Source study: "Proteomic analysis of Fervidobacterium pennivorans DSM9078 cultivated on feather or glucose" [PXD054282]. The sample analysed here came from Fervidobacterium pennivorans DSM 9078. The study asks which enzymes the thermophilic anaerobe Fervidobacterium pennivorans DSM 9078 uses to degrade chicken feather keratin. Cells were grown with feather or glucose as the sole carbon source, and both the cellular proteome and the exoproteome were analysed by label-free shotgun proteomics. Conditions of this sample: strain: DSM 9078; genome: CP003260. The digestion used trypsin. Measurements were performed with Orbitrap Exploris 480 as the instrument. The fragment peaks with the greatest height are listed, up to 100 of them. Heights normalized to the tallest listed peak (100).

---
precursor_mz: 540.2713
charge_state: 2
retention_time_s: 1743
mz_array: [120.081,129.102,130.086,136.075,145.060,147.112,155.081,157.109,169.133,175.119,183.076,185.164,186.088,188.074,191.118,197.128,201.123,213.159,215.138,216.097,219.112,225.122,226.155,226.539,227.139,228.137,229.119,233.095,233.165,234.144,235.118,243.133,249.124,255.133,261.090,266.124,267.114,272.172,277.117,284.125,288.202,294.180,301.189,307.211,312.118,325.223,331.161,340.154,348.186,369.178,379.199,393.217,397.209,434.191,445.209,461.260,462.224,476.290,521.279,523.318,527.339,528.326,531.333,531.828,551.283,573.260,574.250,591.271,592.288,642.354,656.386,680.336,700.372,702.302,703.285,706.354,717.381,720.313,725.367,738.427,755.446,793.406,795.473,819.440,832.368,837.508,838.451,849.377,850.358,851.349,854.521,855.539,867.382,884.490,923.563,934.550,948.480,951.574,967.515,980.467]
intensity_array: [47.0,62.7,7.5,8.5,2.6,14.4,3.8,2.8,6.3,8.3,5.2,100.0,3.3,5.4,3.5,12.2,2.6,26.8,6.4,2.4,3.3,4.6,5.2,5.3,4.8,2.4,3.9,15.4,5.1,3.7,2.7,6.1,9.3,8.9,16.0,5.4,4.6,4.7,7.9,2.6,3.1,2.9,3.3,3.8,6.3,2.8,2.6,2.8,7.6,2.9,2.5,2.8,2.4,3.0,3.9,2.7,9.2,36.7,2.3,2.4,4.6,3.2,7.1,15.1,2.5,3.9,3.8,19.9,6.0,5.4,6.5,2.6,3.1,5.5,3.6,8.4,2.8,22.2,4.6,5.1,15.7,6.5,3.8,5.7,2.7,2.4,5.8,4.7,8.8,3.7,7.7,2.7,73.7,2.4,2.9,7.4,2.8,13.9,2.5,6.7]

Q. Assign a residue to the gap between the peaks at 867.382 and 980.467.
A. The gap is 113.085, which matches leucine or isoleucine (L/I), residue mass 113.084.

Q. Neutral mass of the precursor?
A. In daltons, 1078.528, from (m/z − 1.00728) × 2.

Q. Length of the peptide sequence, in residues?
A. Peptide length = 9 residues.

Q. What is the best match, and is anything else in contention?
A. VIFEENNSK
Probability: 0.99
Other possibilities: n/a

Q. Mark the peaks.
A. 120.08: immonium F, 129.10: y1-H2O, 130.09: y1-NH3, 147.11: y1, 185.16: a2, 213.16: b2, 234.14: y2, 249.12: int(FE-CO), 277.12: int(FE), 331.16: y3-NH3, 348.19: y3, 434.19: y7^2, 462.22: y4, 573.26: y5-H2O, 574.25: y5-NH3, 591.27: y5, 702.30: y6-H2O, 703.29: y6-NH3, 720.31: y6, 849.38: y7-H2O, 850.36: y7-NH3, 867.38: y7, 980.47: y8
Further peaks fit a co-eluting peptide: MEINAQM[+15.9949]VK, charge 2, m/z 540.26; its peaks: 261.09: b2, 393.22: y3, 706.35: y6, 819.44: y7, 948.48: y8